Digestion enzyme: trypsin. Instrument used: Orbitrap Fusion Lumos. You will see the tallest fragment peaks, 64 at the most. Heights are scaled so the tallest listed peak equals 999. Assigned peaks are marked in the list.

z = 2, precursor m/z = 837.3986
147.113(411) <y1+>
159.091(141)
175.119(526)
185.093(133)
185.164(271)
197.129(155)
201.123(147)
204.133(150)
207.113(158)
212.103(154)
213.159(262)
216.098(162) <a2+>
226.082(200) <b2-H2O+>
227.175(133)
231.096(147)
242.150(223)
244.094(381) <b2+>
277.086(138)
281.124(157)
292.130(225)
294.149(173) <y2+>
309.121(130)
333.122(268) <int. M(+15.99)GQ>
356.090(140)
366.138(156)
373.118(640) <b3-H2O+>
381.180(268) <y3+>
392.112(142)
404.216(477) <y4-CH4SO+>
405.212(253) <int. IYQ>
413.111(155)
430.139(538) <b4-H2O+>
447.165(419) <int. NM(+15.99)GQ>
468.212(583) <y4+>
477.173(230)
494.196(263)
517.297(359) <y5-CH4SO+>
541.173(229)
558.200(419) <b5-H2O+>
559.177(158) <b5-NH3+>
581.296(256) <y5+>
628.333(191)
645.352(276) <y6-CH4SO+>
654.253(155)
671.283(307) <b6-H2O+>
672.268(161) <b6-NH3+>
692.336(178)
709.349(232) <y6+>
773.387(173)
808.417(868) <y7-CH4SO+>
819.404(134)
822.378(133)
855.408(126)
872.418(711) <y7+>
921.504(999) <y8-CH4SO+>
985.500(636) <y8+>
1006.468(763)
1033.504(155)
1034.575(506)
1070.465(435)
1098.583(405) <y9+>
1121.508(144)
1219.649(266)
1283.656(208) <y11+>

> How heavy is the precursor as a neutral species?
The m/z less the proton mass (1.00728), all multiplied by 2, is 1672.783 Da.

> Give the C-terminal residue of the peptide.
K = lysine.

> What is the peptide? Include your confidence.
ENM(+15.99)GQIIYQLSSM(+15.99)K
Certainty: 99%

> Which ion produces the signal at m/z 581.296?
Ion y5+ is the peak at m/z 581.296: the last 5 residues (LSSMK), charge 1+.

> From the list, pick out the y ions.
y1, y2, y3, y4, y5, y6, y7, y8, y9 and y11.

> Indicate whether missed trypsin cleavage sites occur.
Count: 0.